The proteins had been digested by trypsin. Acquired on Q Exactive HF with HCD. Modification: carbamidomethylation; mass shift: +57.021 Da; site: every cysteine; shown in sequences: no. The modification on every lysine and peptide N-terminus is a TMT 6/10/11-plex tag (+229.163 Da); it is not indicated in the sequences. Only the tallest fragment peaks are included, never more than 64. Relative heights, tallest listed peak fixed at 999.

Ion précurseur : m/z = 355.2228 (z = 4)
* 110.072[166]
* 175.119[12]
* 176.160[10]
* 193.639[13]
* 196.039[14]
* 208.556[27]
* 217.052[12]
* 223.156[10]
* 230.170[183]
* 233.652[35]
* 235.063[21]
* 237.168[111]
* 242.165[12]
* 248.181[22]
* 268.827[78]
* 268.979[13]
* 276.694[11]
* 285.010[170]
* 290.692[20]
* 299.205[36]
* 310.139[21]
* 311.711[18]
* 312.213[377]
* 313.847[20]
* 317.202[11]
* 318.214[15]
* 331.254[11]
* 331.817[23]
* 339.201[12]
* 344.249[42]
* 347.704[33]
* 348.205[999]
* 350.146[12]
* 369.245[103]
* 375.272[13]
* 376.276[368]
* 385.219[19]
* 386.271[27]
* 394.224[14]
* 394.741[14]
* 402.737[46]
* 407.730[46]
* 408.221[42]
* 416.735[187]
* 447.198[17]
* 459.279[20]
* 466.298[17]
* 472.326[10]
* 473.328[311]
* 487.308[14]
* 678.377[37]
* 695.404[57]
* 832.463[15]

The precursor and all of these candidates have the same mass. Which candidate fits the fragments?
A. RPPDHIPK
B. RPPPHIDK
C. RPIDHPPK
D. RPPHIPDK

A, peptide RPPDHIPK.

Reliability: 0.99
Interpreted peaks: b4++ = 348.205 | y1 = 376.276 | y2 = 473.328 | b5++ = 416.735 | cleaved tag = 230.170 | imm(H) = 110.072 | y2++ = 237.168 | b4 = 695.404 | b5-H2O++ = 407.730 | b5-NH3++ = 408.221 | b4-NH3 = 678.377 | b2-NH3++ = 233.652 | b1 = 386.271 | internal PPD = 310.139 | b3++ = 290.692 | b2-NH3 = 466.298 | internal PPDH = 447.198 | b5 = 832.463 | b1++ = 193.639 | b4-H2O++ = 339.201 | b2++ = 242.165 | internal PDH = 350.146